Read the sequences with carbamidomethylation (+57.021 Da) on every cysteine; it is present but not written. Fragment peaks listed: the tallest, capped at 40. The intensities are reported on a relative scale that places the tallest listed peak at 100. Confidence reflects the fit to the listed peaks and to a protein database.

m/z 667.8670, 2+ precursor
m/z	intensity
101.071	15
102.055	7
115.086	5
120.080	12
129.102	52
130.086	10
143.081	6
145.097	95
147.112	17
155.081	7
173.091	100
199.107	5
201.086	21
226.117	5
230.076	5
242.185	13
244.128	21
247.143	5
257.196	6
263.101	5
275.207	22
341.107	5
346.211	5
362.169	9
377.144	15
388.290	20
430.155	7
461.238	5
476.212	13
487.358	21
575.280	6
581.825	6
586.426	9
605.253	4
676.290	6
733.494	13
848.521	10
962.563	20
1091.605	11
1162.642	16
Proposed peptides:
1) TAAENDFVVLKK (prob. 0.99)
Modifications: none; Formula: C60H99N15O19; Mass error: -3.5 ppm; Observed mass: 1333.719 Da; Order taken from the database: T1-A2
Labelled peaks: 173.091 b2, 145.097 a2, 129.102 y1-H2O, 275.207 y2, 201.086 AE internal, 244.128 b3, 487.358 y4, 388.290 y3, 962.563 y8, 147.112 y1, 1162.642 y10, 377.144 NDF internal, 242.185 LK internal, 476.212 NDFV internal, 733.494 y6, 120.080 F immonium, 1091.605 y9, 130.086 y1-NH3, 848.521 y7, 586.426 y5, 362.169 DFV internal, 155.081 b2-H2O, 430.155 AEND internal, 102.055 E immonium, 581.825 y10²⁺, 257.196 y2-H2O, 143.081 AA internal, 115.086 AA-CO internal, 346.211 FVV internal, 230.076 ND internal, 461.238 DFVV internal, 247.143 FV internal, 226.117 b3-H2O, 263.101 DF internal

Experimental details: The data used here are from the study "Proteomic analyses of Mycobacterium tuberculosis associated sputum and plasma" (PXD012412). Organisms in this study: Mycobacterium tuberculosis and Homo sapiens. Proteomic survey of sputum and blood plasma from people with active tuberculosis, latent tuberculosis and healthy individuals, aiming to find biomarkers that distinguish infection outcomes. The sample: extract: FASP tryptic digest. Protein digestion was performed with trypsin. Which instrument and fragmentation? Q Exactive and HCD.